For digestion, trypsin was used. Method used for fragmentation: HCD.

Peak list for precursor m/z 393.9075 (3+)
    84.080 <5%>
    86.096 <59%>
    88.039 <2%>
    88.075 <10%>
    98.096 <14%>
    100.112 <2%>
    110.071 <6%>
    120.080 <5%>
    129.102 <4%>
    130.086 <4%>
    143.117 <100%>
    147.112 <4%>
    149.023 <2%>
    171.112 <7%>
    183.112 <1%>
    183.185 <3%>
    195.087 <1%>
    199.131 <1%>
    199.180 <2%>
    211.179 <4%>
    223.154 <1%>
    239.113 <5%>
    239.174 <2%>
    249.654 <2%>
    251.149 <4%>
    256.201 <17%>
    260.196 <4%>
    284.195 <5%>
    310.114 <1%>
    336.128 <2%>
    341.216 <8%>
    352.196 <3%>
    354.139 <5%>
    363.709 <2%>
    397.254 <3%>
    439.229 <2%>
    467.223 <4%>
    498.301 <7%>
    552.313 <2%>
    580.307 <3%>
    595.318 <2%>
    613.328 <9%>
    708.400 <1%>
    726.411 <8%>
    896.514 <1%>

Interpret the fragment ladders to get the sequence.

Neutral mass 1178.701 Da (precursor m/z 393.9075, 3+).

y series, reading in from the C-terminus, initial value water plus a proton (19.018):
y1 147.112: +128.094 = K
y2 260.196: +113.084 = L/I
y3 397.254: +137.058 = H
y4 498.301: +101.047 = T
y5 613.328: +115.027 = D
y6 726.411: +113.083 = L/I
y8 896.514: +170.103 = a mass that would fit A + V, or G + L/I
Remaining mass between the last y ion and MH+: 283.19 = an unassigned stretch

The b-ion series, read from the N-terminus, with a start of 1.007 (one proton):
b1 171.112: +170.105 = L/I with the terminal +57.02
b2 284.195: +113.083 = L/I
b3 341.216: +57.021 = G

Between the cleavages of b 341.216 and y 726.411, by the precursor mass: 113.09 = L/I

Match = [+57.0215]-ILGLLDTHLK, mass (calc.) = 1178.702 Da. The masses do not tell L from I, so that choice is not read from the ladders.

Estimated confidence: fairly confident, 90%
Fragment matches: imm(K-NH3) (84.080), imm(L/I) (86.096), imm(D) (88.039), imm(H) (110.071), y1-H2O (129.102), y1-NH3 (130.086), a1 (143.117), y1 (147.112), b1 (171.112), y3²⁺ (199.131), HL-CO internal (223.154), TH internal (239.113), y4²⁺ (249.654), HL internal (251.149), a2 (256.201), y2 (260.196), b2 (284.195), DTH-H2O internal (336.128), b3 (341.216), THL internal (352.196), DTH internal (354.139), y6²⁺ (363.709), y3 (397.254), LDTH internal (467.223), y4 (498.301), y5-H2O (595.318), y5 (613.328), y6-H2O (708.400), y6 (726.411), y8 (896.514)